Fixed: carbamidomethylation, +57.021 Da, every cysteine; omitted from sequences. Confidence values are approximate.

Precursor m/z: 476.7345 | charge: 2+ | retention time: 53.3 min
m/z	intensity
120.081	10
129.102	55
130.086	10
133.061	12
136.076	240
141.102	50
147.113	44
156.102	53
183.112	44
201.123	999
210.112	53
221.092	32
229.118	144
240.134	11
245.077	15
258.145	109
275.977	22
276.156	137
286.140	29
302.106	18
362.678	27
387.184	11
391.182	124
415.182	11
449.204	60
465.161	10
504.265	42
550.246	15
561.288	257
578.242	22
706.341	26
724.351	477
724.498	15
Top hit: DIYGIDEK [very strong, 99%]
Formula: C42H65N9O16; Calculated mass: 951.4549 Da; Bond coverage: 6 of 7; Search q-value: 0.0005; Neutral mass: 951.454 Da; Residues whose order the peaks leave open: D1-I2
Assignments:
120.081	10	n/a
129.102	55	y1-H2O
130.086	10	y1-NH3
133.061	12	n/a
136.076	240	immonium Y
141.102	50	n/a
147.113	44	y1
156.102	53	n/a
183.112	44	n/a
201.123	999	a2
210.112	53	n/a
221.092	32	int(YG)
229.118	144	b2
240.134	11	n/a
245.077	15	int(DE)
258.145	109	y2-H2O
275.977	22	n/a
276.156	137	y2
286.140	29	int(GID)
302.106	18	n/a
362.678	27	y6(2+)
387.184	11	n/a
391.182	124	y3
415.182	11	int(GIDE)
449.204	60	b4
465.161	10	n/a
504.265	42	y4
550.246	15	n/a
561.288	257	y5
578.242	22	n/a
706.341	26	y6-H2O
724.351	477	y6
724.498	15	n/a

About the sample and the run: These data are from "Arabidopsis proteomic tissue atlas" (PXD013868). The sample material stems from Arabidopsis thaliana. Sample conditions: strain: Columbia-0; genotype: wild type. Peptides were produced with trypsin as the protease. Fragment spectra were generated by HCD and measured on Q Exactive HF.